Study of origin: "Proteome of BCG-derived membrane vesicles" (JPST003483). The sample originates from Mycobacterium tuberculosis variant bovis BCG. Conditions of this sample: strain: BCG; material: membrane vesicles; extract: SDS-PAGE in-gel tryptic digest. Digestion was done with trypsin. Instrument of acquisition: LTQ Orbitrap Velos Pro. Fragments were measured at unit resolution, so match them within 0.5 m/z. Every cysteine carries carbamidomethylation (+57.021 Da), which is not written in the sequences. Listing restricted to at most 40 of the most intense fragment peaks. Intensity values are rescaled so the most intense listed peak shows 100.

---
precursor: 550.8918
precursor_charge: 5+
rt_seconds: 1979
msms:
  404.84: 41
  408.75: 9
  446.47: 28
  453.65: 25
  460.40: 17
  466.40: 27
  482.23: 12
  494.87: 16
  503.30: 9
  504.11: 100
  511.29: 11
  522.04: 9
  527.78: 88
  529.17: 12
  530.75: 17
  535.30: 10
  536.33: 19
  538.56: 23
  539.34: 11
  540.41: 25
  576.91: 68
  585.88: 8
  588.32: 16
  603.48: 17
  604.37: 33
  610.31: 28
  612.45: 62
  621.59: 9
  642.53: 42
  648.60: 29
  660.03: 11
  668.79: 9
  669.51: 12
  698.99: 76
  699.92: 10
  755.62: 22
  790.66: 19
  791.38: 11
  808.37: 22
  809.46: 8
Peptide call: HYIGGLLHHAPSLLAFTNPTVNSYK
How sure: probable, 90%
Modified residues: none; Chemical formula: C128H192N34O34; Calculated mass: 2749.4340 Da; Error: -4.1 ppm; From protein: Glutamine synthetase (glnA1, P9WN39); Protein positions: 304-328; Protein's organism: Mycobacterium tuberculosis; Residues the ladder does not order: H1-H8, H9-S12, T17-N18, P19-T20, N22-K25
Assignments: {"y(4)": 511.29, "y(5)": 610.31, "y(7)": 808.37, "y(7)^2": 404.84, "b(8)^2": 446.47, "b(12)^2": 642.53, "b(13)^2": 698.99, "b(14)^2": 755.62, "b(14)^3": 504.11, "b(15)^3": 527.78, "b(16)^3": 576.91, "y(7)-17 or b(15)^2": 791.38, "y(7) 13C": 809.46}